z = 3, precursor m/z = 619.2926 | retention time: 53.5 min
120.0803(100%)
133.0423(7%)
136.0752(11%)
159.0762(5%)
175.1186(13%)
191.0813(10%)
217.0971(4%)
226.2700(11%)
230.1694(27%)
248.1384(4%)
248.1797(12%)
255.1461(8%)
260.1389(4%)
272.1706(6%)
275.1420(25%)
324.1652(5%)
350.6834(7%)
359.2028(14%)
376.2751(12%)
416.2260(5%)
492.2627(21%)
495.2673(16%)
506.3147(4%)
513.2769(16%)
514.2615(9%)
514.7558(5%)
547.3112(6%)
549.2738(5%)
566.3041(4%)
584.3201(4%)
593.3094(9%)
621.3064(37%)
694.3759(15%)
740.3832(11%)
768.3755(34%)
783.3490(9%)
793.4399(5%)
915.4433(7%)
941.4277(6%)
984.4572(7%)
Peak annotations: 175.1186 [y1+] | 272.1706 [y2+] | 359.2028 [y3+] | 416.2260 [y4+] | 513.2769 [y5+] | 941.4277 [y10+] | 492.2627 [b2+] | 621.3064 [b3+] | 768.3755 [b4+] | 915.4433 [b5+] | 984.4572 [b6+] | 255.1461 [y2-NH3+] | 495.2673 [y5-H2O+] | 248.1384 [y5-H2O++] | 566.3041 [y6-H2O+] | 783.3490 [y8-H2O+] | 593.3094 [a3+] | 740.3832 [a4+] | 217.0971 [internal-FS[Dehydrated]] | 120.0803 [immonium F] | 133.0423 [immonium C(cam)] | 230.1694 [cleaved tag]
Candidates, best first:
1. [TMT6plex]-FDEFFS[Dehydrated]AGC[Carbamidomethyl]APGSPR [very weak, 30%]
2. [TMT6plex]-FDEFFSAGC[Carbamidomethyl]APGS[Dehydrated]PR [very weak, 25%]
The doubt is over which residue is modified.
Measured neutral mass: 1854.856 Da

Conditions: Source species: Homo sapiens. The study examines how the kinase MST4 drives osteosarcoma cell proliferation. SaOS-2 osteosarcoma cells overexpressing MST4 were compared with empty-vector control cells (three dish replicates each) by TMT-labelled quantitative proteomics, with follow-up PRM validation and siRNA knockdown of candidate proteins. The sample: strain: SaOS-2; material: osteosarcoma cells; tmt mix: MST4 overexpression and empty vector control, three replicates each. Proteins were proteolysed with trypsin. The measurements used Orbitrap Fusion as the mass spectrometer and HCD for fragmentation.